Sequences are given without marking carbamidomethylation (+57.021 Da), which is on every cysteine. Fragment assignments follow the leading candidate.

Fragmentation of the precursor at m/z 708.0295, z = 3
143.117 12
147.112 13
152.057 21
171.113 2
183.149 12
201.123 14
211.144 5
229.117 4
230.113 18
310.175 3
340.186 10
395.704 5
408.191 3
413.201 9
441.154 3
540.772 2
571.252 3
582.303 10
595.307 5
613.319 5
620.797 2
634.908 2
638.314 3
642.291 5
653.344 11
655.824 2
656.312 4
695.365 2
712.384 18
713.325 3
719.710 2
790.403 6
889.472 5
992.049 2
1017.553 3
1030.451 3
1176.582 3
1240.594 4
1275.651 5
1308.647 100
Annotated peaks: a2 = 143.117; y1 = 147.112; b2 = 171.113; y3 = 408.191; y4 = 571.252; y11 2+ = 620.797; y5 = 642.291; y6 = 713.325; y9 = 1030.451; y11-CH4SO = 1176.582; y11 = 1240.594; y12-CH4SO = 1275.651
First choice: AVPSLDTVVPLESTAAYNM[Oxidation]K (90%)
PTMs: oxidation on M19
Formula: C93H152N22O32S
Calculated mass: 2121.0664 Da
From protein: Propionyl-CoA carboxylase beta chain, mitochondrial (pccb-1, Q20676)
Taxon: Caenorhabditis elegans
Measured neutral mass: 2121.067 Da
Order not shown by the fragments: A1-V2, P3-V9, P10-L11, E12-T14, N18-M19

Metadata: Sample from Caenorhabditis elegans. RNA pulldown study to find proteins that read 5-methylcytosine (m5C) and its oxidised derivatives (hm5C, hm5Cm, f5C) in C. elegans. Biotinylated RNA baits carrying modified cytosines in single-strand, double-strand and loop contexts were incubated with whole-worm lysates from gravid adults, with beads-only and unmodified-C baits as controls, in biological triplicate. Recorded for this sample: material: whole worm lysate, RNA bait pulldown; time: gravid adult; medium: NGM plates with E. coli HB101. Digestion enzyme: trypsin. Mass spectrometer used: Q Exactive. Processing: isotope clusters collapsed and converted to charge 1; other peaks left as measured.